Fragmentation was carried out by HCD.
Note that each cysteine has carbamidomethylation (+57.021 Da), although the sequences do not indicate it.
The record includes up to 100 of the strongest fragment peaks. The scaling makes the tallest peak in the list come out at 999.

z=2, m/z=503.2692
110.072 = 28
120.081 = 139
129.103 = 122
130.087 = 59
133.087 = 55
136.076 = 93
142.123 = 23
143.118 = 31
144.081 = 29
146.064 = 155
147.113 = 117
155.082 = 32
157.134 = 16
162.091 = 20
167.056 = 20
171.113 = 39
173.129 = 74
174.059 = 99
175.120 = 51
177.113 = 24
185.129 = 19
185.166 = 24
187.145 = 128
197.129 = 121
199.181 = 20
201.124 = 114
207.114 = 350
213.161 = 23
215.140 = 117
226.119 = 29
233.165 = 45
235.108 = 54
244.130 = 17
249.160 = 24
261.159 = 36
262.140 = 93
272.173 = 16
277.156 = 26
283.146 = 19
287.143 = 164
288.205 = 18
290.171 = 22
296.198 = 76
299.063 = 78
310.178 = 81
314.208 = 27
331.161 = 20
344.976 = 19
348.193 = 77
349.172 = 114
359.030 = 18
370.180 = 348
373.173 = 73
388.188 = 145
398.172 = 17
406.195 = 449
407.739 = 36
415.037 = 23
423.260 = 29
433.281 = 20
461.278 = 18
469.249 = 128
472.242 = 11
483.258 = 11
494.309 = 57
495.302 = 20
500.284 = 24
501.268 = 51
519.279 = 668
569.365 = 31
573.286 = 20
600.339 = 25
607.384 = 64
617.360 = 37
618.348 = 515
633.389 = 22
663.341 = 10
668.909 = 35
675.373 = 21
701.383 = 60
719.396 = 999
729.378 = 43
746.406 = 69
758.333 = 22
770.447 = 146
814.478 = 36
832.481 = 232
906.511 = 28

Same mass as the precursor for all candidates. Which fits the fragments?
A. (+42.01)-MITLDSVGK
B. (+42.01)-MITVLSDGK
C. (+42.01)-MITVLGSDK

The answer is C. Matched b and y ions: 8 for A, 10 for B and 12 for C.

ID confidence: 99%
Annotation: 129.103 y1-H2O | 130.087 y1-NH3 | 143.118 LG-CO internal | 146.064 a1 | 147.113 y1 | 171.113 LG internal | 173.129 TV-CO internal | 174.059 b1 | 185.166 VL-CO internal | 187.145 IT-CO internal | 197.129 IT-H2O internal | 201.124 TV internal | 213.161 VL internal | 215.140 IT internal | 244.130 y2-H2O | 262.140 y2 | 287.143 b2 | 296.198 ITV-H2O internal | 314.208 ITV internal | 331.161 y3-H2O | 349.172 y3 | 370.180 b3-H2O | 373.173 LGSD internal | 388.188 b3 | 406.195 y4 | 407.739 y8-H2O++ | 469.249 b4-H2O | 501.268 y5-H2O | 519.279 y5 | 600.339 b5 | 618.348 y6 | 701.383 y7-H2O | 719.396 y7 | 832.481 y8